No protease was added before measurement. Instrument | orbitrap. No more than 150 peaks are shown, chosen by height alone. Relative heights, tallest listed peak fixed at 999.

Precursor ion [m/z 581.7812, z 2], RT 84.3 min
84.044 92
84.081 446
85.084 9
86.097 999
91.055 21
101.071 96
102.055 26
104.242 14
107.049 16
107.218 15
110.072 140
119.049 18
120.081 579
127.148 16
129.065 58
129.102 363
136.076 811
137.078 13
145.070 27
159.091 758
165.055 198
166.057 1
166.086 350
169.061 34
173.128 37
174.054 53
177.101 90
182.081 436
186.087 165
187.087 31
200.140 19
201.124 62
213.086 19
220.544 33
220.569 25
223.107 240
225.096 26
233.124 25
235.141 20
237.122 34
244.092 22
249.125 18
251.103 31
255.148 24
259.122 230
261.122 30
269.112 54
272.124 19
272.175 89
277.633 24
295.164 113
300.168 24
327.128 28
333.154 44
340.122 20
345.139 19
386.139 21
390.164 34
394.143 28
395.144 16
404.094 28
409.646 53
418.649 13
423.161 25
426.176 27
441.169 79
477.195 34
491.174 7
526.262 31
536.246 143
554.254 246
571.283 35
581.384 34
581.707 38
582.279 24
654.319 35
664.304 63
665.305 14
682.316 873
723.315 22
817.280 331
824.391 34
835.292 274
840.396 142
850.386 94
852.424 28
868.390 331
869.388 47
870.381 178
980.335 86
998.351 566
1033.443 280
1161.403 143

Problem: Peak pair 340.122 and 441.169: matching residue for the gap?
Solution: A difference of 101.047 is observed; it matches threonine (T), residue mass 101.048.

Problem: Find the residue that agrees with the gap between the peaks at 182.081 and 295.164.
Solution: Difference 113.083, in line with leucine or isoleucine (L/I) (residue mass 113.084).

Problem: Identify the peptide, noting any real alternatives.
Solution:
1) HSDTIQWLY | very strong, 99%

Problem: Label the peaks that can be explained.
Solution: 182.081 y1 +Y, 295.164 y2 +L, 225.096 b2 +HS, 340.122 b3 +D, 441.169 b4 +T, 554.254 b5 +I, 277.633 b5(2+), 682.316 b6 +Q, 868.390 b7 +W, 423.161 b4-H2O, 536.246 b5-H2O, 664.304 b6-H2O, 850.386 b7-H2O, 526.262 a5, 654.319 a6, 840.396 a7, 272.175 WL-CO internal, 300.168 WL internal, 84.044 Imm-Q-NH3, 86.097 Imm-L/I, 101.071 Imm-Q, 110.072 Imm-H, 136.076 Imm-Y, 159.091 Imm-W, 137.078 Imm-Y+i, 665.305 b6-H2O+i, 869.388 b7+i